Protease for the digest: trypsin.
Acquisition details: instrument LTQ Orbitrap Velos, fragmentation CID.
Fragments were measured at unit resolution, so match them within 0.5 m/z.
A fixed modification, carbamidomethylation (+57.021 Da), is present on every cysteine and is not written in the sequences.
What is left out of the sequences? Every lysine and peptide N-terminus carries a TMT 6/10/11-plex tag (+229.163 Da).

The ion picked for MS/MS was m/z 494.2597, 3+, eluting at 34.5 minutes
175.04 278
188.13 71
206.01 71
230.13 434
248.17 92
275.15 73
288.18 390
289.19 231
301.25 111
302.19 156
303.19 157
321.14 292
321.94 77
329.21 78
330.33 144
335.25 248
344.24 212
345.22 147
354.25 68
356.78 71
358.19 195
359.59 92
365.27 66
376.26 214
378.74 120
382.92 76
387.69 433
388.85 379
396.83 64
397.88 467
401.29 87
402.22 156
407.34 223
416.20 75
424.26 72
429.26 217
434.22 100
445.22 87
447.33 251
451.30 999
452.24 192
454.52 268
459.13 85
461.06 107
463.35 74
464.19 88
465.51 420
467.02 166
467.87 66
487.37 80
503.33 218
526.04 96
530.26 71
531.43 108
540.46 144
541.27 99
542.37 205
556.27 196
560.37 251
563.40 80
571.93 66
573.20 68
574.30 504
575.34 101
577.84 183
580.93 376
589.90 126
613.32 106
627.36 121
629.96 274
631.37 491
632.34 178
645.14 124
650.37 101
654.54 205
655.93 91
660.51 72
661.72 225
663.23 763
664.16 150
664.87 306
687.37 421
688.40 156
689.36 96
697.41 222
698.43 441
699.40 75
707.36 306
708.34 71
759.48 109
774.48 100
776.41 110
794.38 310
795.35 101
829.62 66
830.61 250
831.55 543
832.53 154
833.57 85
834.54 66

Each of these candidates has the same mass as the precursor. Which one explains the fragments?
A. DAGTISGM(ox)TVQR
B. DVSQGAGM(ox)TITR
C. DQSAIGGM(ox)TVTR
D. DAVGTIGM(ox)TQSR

Choose A, DAGTISGM(ox)TVQR.

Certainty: very strong, 99%
Fragment ions: 175.04 y1; 303.19 y2; 354.25 y6(2+); 387.69 b6(2+); 397.88 y7(2+); 402.22 y3; 416.20 b2; 445.22 a3 or y8-H2O(2+); 454.52 y8(2+); 503.33 y4; 540.46 b9(2+); 556.27 b4-H2O; 574.30 b4; 575.34 b4 isotope; 580.93 b10-H2O(2+); 589.90 b10(2+); 650.37 y5; 687.37 b5; 688.40 b5 isotope; 707.36 y6; 708.34 y6 isotope; 774.48 b6; 794.38 y7; 795.35 y7 isotope; 831.55 b7; 832.53 b7 isotope